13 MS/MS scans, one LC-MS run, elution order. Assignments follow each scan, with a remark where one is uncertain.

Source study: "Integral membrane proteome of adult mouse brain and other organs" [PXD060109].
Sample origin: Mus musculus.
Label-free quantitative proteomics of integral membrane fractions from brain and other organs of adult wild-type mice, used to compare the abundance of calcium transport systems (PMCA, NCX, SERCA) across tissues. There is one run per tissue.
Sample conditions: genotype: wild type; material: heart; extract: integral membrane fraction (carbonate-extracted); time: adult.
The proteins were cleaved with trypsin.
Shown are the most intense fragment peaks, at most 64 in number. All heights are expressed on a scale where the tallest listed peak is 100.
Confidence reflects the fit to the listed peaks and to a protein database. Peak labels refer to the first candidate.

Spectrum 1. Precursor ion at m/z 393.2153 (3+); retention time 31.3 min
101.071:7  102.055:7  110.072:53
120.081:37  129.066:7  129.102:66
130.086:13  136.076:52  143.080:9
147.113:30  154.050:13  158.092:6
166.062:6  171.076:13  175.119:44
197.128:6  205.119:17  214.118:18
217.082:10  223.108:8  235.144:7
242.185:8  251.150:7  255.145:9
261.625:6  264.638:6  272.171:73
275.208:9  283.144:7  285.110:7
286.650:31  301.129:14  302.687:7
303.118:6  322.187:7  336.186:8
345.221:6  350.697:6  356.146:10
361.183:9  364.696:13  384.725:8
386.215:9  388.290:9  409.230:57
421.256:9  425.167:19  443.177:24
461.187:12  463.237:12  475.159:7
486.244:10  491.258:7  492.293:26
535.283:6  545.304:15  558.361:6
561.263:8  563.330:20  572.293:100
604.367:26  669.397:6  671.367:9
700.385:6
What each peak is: 147.113 (y1); 275.208 (y2); 388.290 (y3); 604.367 (y5); 302.687 (y5++); 166.062 (b1); 303.118 (b2); 461.187 (b4); 129.102 (y1-H2O); 130.086 (y1-NH3); 285.110 (b2-H2O); 356.146 (b3-H2O); 443.177 (b4-H2O); 102.055 (immonium E); 110.072 (immonium H)
Leading candidate: (+27.99)-HHASISELKK (prob. 0.85)
Precursor mass error: -0.9 ppm
Cleavages seen: 7 of 9
Neutral mass: 1176.624 Da
Order not fixed by the main ion series: A3-S4, S6-E7

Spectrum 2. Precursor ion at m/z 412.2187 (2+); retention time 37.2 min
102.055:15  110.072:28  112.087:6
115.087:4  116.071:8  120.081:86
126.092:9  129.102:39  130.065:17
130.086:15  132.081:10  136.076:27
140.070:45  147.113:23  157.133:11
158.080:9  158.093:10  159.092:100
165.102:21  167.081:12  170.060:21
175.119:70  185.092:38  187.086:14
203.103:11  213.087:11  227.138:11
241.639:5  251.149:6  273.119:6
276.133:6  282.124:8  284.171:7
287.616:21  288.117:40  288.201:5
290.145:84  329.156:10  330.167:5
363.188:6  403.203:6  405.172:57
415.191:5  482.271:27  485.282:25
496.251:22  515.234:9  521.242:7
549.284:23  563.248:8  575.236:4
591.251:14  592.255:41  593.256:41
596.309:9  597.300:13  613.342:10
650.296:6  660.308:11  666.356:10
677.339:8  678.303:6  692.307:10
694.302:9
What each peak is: 147.113 (y1); 284.171 (y2); 482.271 (y4); 241.639 (y4++); 597.300 (y5); 227.138 (b2); 129.102 (y1-H2O); 130.086 (y1-NH3); 290.145 (y5-H2O++); 330.167 (b6-H2O++); 110.072 (immonium H)
Leading candidate: (+27.99)-VVDPTHK (prob. 0.85)
Precursor mass error: -0.9 ppm
Cleavages seen: 4 of 6
Neutral mass: 822.423 Da
Order not fixed by the main ion series: V1-V2, P4-T5

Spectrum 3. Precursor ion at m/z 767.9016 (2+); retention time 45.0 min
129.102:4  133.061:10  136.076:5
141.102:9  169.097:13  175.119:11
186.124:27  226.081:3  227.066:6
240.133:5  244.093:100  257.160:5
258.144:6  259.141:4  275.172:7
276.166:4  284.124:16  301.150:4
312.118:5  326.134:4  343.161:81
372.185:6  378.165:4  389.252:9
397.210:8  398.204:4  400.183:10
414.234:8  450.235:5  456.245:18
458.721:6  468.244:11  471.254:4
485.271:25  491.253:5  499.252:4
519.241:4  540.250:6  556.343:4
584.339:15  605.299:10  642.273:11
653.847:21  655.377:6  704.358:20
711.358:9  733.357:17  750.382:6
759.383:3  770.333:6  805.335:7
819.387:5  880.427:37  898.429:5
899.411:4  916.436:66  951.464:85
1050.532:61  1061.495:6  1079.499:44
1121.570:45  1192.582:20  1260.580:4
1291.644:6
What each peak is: 175.119 (y1); 276.166 (y2); 491.253 (y4); 605.299 (y5); 733.357 (y6); 880.427 (y7); 951.464 (y8); 1050.532 (y9); 1121.570 (y10); 653.847 (y11++); 711.358 (y12++); 414.234 (b3); 485.271 (b4); 584.339 (b5); 655.377 (b6); 259.141 (y2-NH3); 397.210 (b3-NH3); 468.244 (b4-NH3); 556.343 (a5); 759.383 (precursor-NH3++); 372.185 (internal DK(+57.02)A); 471.254 (internal DK(+57.02)AV)
Leading candidate: IDK(+57.02)AVAFQNSQTR (prob. 0.75)
Neutral mass: 1533.789 Da

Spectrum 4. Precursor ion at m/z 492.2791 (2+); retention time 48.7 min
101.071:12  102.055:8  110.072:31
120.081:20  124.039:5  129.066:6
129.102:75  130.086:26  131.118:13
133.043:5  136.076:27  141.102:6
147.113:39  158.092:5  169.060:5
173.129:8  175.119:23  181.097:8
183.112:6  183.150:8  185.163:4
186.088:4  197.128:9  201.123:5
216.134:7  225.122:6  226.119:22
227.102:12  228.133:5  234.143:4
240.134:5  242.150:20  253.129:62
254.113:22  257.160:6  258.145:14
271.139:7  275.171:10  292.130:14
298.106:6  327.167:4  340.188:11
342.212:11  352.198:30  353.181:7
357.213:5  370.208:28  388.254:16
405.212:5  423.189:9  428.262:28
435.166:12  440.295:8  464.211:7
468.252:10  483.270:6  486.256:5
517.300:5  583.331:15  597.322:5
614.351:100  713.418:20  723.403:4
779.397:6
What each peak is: 147.113 (y1); 275.171 (y2); 388.254 (y3); 517.300 (y4); 614.351 (y5); 713.418 (y6); 357.213 (y6++); 271.139 (b2); 370.208 (b3); 129.102 (y1-H2O); 130.086 (y1-NH3); 257.160 (y2-H2O); 258.145 (y2-NH3); 597.322 (y5-NH3); 253.129 (b2-H2O); 254.113 (b2-NH3); 352.198 (b3-H2O); 353.181 (b3-NH3); 342.212 (a3); 483.270 (precursor-H2O++); 197.128 (internal VP); 227.102 (internal PE); 242.150 (internal LQ); 340.188 (internal PEL); 101.071 (immonium Q); 102.055 (immonium E)
Leading candidate: (+27.99)-NKVPELQK (prob. 0.90)
Precursor mass error: -1.1 ppm
Cleavages seen: 6 of 7
Neutral mass: 982.544 Da
Order not fixed by the main ion series: N1-K2

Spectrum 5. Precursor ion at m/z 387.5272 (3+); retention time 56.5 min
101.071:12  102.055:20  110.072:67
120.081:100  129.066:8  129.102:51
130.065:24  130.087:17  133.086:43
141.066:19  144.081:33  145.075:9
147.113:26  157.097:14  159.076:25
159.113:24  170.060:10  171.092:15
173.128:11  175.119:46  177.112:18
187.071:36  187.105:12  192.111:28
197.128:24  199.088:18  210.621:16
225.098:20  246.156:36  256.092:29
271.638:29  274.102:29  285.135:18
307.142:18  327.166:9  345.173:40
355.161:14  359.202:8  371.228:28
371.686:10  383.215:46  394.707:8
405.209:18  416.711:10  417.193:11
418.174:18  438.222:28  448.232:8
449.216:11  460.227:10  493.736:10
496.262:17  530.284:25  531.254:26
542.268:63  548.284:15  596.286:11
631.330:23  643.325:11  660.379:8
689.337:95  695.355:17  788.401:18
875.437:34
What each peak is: 175.119 (y1); 405.209 (y3); 542.268 (y4); 271.638 (y4++); 689.337 (y5); 345.173 (y5++); 788.401 (y6); 394.707 (y6++); 875.437 (y7); 438.222 (y7++); 531.254 (y9++); 157.097 (b2); 493.736 (b9++); 355.161 (b4-H2O); 129.102 (a2); 159.076 (internal GE-CO); 187.071 (internal GE); 256.092 (internal GES-H2O); 274.102 (internal GES); 285.135 (internal FH); 102.055 (immonium E); 110.072 (immonium H); 120.081 (immonium F)
Leading candidate: VGESVFHT(+27.99)TR (prob. 0.45); VGESVFHTT(+27.99)R (prob. 0.45)
Neutral mass: 1159.560 Da

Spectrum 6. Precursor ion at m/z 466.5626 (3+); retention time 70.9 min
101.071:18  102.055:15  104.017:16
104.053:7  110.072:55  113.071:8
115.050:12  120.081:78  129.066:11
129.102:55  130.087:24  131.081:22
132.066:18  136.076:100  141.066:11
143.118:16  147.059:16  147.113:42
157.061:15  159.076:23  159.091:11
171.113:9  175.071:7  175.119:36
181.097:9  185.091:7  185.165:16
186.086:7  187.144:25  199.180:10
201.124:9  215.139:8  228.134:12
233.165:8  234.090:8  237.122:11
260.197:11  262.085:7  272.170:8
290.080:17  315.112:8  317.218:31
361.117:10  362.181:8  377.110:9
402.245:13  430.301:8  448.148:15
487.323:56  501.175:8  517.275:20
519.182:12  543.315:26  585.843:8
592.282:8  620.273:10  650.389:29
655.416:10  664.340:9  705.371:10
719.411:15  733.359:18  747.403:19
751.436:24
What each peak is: none
Leading candidate: no confident match
Neutral mass: 1396.666 Da

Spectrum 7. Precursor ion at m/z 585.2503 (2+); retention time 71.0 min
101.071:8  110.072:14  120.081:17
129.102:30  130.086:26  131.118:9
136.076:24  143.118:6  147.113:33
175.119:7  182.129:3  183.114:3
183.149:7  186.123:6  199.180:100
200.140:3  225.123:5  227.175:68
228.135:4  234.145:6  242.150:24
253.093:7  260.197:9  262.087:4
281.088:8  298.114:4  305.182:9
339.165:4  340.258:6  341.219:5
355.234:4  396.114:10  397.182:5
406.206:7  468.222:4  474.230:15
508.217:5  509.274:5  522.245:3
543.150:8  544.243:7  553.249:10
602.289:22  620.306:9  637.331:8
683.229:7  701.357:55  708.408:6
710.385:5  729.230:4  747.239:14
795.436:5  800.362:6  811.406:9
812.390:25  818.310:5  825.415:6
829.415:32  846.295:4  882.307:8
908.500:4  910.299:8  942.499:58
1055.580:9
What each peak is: 147.113 (y1); 260.197 (y2); 281.088 (b2); 396.114 (b3); 543.150 (b4); 747.239 (b6); 910.299 (b7); 129.102 (y1-H2O); 130.086 (y1-NH3); 710.385 (y6-CH4SO); 825.415 (y7-CH4SO); 729.230 (b6-H2O); 253.093 (a2); 882.307 (a7); 553.249 (precursor-CH4SO++); 110.072 (immonium H); 120.081 (immonium F); 136.076 (immonium Y)
Leading candidate: (+27.99)-DHDM(+15.99)FGYIK (prob. 0.85)
Precursor mass error: +0.1 ppm
Cleavages seen: 6 of 8
Neutral mass: 1168.486 Da
Order not fixed by the main ion series: D1-H2, F5-G6

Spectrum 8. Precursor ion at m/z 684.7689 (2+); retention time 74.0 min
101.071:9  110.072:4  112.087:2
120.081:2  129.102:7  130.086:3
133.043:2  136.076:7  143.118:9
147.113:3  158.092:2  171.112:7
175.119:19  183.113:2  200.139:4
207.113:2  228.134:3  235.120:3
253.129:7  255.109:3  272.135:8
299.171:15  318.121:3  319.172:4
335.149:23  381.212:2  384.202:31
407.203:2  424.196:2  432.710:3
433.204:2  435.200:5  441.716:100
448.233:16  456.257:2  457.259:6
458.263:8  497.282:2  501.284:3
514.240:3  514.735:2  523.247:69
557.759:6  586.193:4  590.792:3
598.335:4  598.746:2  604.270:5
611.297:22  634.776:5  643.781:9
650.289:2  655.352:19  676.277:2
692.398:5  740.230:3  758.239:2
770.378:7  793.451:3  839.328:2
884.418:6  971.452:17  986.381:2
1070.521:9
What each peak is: 175.119 (y1); 335.149 (y2); 448.233 (y3); 611.297 (y4); 384.202 (y5++); 441.716 (y6++); 523.247 (y7++); 598.746 (y8++); 758.239 (b6); 158.092 (y1-NH3); 318.121 (y2-NH3); 432.710 (y6-H2O++); 433.204 (y6-NH3++); 514.240 (y7-H2O++); 514.735 (y7-NH3++); 740.230 (b6-H2O); 272.135 (internal DR); 435.200 (internal YDR); 586.193 (internal C(+47.98)YDR); 112.087 (immonium R-NH3); 133.043 (immonium C(cam)); 136.076 (immonium Y)
Leading candidate: GDC(+47.98)YDRYLC(+57.02)R (prob. 0.90)
Precursor mass error: -0.1 ppm
Cleavages seen: 8 of 9
Neutral mass: 1367.523 Da
Order not fixed by the main ion series: G1-D2

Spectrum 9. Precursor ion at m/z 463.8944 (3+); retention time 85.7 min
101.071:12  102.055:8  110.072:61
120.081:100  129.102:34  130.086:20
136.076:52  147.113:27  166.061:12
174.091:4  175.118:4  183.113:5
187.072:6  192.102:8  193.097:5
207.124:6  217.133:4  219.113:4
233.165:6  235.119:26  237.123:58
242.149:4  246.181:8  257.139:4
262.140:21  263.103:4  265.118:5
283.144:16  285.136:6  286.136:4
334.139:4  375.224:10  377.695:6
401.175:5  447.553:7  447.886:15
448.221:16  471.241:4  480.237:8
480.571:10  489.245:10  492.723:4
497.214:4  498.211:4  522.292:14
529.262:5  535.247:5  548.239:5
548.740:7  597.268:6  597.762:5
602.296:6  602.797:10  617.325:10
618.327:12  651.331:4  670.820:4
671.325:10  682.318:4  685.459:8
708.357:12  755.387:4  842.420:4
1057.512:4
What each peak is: 147.113 (y1); 262.140 (y2); 375.224 (y3); 522.292 (y4); 651.331 (y5); 708.357 (y6); 448.221 (b4); 535.247 (b5); 682.318 (b6); 130.086 (y1-NH3); 129.102 (a1); 187.072 (internal GE); 334.139 (internal FGE); 102.055 (immonium E); 120.081 (immonium F); 136.076 (immonium Y)
Leading candidate: (+27.99)-KYGASFGEFIDK (prob. 0.40); K(+27.99)YGASFGEFIDK (prob. 0.35); KYGAS(+27.99)FGEFIDK (prob. 0.10)
Neutral mass: 1388.661 Da

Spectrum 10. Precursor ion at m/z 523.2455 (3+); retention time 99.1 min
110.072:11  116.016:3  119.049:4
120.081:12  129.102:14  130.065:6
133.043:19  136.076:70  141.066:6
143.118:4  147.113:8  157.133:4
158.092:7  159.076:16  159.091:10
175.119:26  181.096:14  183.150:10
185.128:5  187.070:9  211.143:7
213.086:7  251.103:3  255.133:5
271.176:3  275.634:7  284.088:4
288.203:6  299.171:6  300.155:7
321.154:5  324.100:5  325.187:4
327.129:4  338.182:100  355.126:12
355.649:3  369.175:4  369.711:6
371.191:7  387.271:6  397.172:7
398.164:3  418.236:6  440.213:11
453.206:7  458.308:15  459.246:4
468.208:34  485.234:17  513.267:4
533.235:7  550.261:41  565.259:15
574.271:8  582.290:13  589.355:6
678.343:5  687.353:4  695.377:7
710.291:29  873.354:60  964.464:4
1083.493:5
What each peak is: 175.119 (y1); 338.182 (y2); 453.206 (y3); 550.261 (y4); 275.634 (y4++); 710.291 (y5); 355.649 (y5++); 873.354 (y6); 1083.493 (y8); 187.070 (b2); 300.155 (b3); 371.191 (b4); 485.234 (b5); 582.290 (b6); 695.377 (b7); 158.092 (y1-NH3); 321.154 (y2-NH3); 533.235 (y4-NH3); 468.208 (b5-NH3); 565.259 (b6-NH3); 678.343 (b7-NH3); 159.076 (a2); 157.133 (internal AL-CO); 183.150 (internal PL-CO); 185.128 (internal AL); 211.143 (internal PL); 213.086 (internal PD); 299.171 (internal LAN); 324.100 (internal YC(+57.02)); 325.187 (internal NPL); 133.043 (immonium C(cam)); 136.076 (immonium Y)
Leading candidate: N(+0.98)ALANPLYC(+57.02)PDYR (prob. 0.98)
Precursor mass error: +0.6 ppm
Cleavages seen: 11 of 12
Neutral mass: 1566.715 Da
Order not fixed by the main ion series: N1-A2

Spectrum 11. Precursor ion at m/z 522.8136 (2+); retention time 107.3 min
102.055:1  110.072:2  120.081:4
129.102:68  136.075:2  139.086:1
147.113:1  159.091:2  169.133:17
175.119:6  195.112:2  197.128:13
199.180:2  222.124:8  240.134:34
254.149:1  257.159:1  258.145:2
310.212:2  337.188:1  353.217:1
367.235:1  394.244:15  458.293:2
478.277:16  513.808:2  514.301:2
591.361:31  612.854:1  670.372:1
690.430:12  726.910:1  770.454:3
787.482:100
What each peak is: 175.119 (y1); 478.277 (y4); 591.361 (y5); 690.430 (y6); 787.482 (y7); 394.244 (y7++); 458.293 (y8++); 258.145 (b2); 257.159 (y2-NH3); 770.454 (y7-NH3); 240.134 (b2-H2O); 337.188 (b3-H2O); 102.055 (a1); 513.808 (precursor-H2O++); 514.301 (precursor-NH3++); 169.133 (internal PV-CO); 197.128 (internal PV); 310.212 (internal PVL); 367.235 (internal PVLG); 120.081 (immonium F)
Leading candidate: EKPVLGFVR (prob. 0.99)
Precursor mass error: -0.1 ppm
Cleavages seen: 6 of 8
Neutral mass: 1043.613 Da
Order not fixed by the main ion series: G6-V8

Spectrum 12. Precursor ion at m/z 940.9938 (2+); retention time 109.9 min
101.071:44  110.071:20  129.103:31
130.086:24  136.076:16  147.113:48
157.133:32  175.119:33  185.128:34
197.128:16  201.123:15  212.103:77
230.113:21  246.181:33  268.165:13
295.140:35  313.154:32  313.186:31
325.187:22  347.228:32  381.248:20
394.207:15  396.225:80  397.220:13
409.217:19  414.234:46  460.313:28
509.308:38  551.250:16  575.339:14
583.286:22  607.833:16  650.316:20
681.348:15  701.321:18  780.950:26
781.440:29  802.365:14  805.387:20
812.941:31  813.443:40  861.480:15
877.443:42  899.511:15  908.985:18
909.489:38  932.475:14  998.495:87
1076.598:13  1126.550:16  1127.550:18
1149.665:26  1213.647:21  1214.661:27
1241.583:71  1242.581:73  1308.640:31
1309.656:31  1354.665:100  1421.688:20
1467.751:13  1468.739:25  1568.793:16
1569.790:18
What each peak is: 175.119 (y1); 409.217 (y3); 701.321 (y5); 802.365 (y6); 998.495 (y8); 1126.550 (y9); 1241.583 (y10); 1354.665 (y11); 1467.751 (y12); 1568.793 (y13); 185.128 (b2); 313.186 (b3); 414.234 (b4); 396.225 (b4-H2O); 509.308 (b5-H2O); 157.133 (a2); 932.475 (precursor-NH3++); 325.187 (internal QPV); 101.071 (immonium Q); 136.076 (immonium Y); 1127.550 (y9 iso1); 1242.581 (y10 iso1); 1569.790 (y13 iso1)
Leading candidate: ALQTILS(+27.99)QPVTYEAYR (prob. 0.90)
Precursor mass error: +2.7 ppm
Cleavages seen: 11 of 15
Neutral mass: 1879.973 Da
Order not fixed by the main ion series: A1-L2, P9-V10, Y12-E13, A14-Y15

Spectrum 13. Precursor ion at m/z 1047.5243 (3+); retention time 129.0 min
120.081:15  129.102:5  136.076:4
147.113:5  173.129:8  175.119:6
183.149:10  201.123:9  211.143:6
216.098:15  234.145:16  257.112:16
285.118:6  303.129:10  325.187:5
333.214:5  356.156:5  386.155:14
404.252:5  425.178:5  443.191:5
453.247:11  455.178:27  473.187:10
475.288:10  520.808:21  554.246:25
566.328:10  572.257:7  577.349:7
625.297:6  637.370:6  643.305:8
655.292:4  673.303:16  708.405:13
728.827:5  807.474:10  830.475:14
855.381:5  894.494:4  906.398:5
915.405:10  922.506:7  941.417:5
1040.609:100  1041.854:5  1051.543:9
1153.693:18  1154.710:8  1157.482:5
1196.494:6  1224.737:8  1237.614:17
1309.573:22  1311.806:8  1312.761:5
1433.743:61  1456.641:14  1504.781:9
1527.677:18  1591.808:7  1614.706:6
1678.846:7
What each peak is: 147.113 (y1); 234.145 (y2); 333.214 (y3); 404.252 (y4); 475.288 (y5); 830.475 (y8); 1040.609 (y10); 520.808 (y10++); 1153.693 (y11); 577.349 (y11++); 1224.737 (y12); 257.112 (b2); 386.155 (b3); 473.187 (b4); 572.257 (b5); 673.303 (b6); 1196.494 (b10); 1309.573 (b11); 655.292 (b11++); 1456.641 (b12); 728.827 (b12++); 1527.677 (b13); 1614.706 (b14); 915.405 (b16++); 129.102 (y1-H2O); 455.178 (b4-H2O); 554.246 (b5-H2O); 906.398 (b16-H2O++); 1041.854 (precursor-NH3+++); 173.129 (internal VT-CO); 183.149 (internal LP-CO); 201.123 (internal VT); 211.143 (internal LP); 216.098 (internal NT); 285.118 (internal SNT-H2O); 303.129 (internal SNT); 325.187 (internal PIN); 453.247 (internal PINQ); 566.328 (internal PINQI); 637.370 (internal PINQIA); 120.081 (immonium F)
Leading candidate: (+27.99)-EVESVTPEHC(+57.02)IFASNTSALPINQIAAVSK (prob. 0.85)
Precursor mass error: +0.5 ppm
Cleavages seen: 20 of 28
Neutral mass: 3139.551 Da
Order not fixed by the main ion series: E1-V2, P7-C10, N15-T16, P20-I21, N22-I24